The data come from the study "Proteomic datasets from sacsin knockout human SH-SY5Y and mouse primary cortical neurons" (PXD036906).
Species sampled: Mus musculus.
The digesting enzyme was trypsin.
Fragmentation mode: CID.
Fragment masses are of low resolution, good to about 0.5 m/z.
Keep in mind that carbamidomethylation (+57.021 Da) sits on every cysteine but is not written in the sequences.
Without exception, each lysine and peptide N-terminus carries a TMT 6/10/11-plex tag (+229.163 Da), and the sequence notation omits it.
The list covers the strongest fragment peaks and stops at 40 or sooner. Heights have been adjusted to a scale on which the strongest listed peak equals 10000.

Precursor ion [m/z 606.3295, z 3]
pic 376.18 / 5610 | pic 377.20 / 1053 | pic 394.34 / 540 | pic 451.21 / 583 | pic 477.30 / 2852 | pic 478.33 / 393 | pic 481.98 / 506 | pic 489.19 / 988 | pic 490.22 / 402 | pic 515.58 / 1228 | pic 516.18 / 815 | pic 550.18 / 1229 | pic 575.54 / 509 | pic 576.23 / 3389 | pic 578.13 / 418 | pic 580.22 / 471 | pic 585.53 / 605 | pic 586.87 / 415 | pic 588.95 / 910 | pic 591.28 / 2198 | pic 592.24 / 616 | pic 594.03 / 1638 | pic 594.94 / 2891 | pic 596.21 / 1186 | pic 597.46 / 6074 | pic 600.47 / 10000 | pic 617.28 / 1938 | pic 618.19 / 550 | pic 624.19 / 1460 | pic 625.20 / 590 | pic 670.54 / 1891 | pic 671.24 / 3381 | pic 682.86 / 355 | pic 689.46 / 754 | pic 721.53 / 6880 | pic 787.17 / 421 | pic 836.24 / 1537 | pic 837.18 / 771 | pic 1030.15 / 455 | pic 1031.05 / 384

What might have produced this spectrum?
TEQEALEYFTK [99%]

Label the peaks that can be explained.
376.18 y1, 377.20 y1 M+1, 451.21 b6^2, 477.30 y2, 478.33 y2 M+1, 516.18 b7^2, 597.46 b8^2, 600.47 prec-18^3, 624.19 y3, 625.20 y3 M+1, 671.24 b9^2, 721.53 b10^2

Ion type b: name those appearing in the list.
b6, b7, b8, b9 and b10.

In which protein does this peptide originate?
Phosphatidylinositol 4,5-bisphosphate 3-kinase catalytic subunit alpha isoform (Pik3ca, P42337), residues 1031 to 1041.

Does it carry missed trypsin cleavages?
Missed cleavages: none.

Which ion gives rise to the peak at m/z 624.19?
Peak m/z 624.19 -> y3: the last 3 residues (FTK), charge 1+.